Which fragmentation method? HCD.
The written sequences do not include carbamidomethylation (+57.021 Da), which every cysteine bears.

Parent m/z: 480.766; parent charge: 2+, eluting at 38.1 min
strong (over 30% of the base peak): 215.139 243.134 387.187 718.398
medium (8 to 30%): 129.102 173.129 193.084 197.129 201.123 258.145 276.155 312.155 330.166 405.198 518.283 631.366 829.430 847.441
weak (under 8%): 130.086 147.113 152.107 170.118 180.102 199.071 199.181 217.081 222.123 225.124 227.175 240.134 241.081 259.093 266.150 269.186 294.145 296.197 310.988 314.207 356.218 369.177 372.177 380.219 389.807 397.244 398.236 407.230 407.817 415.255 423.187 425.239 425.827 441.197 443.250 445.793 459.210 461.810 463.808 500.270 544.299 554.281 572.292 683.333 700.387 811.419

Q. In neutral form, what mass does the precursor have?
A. 959.517 Da, i.e. (m/z − 1.00728) × 2.

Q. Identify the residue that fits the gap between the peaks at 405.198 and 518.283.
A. Here the gap is 113.085, a match for leucine or isoleucine (L/I) with its residue mass of 113.084.

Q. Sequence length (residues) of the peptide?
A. Number of residues: 8.

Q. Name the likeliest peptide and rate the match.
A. {"LESLLEEK": "probable"}

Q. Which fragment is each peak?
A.
y1-H2O	129.102
y1-NH3	130.086
y1	147.113
int. SL-CO	173.129
int. ES-H2O	199.071
int. LL-CO	199.181
int. SL	201.123
a2	215.139
int. ES	217.081
b2-H2O	225.124
int. LL	227.175
int. EE-H2O	241.081
b2	243.134
y2-H2O	258.145
int. EE	259.093
y2	276.155
int. SLL-H2O	296.197
b3-H2O	312.155
int. SLL	314.207
b3	330.166
int. LLE	356.218
int. LEE	372.177
y3-H2O	387.187
y3	405.198
a4	415.255
b4-H2O	425.239
b4	443.250
y4-H2O	500.270
y4	518.283
y5	631.366
y6-H2O	700.387
y6	718.398
y7-H2O	829.430
y7	847.441

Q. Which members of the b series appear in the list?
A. b2, b3 and b4.

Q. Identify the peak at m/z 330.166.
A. The signal at m/z 330.166 corresponds to b3, namely the first 3 residues (LES), charge 1+.

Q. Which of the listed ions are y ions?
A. y1, y2, y3, y4, y5, y6 and y7.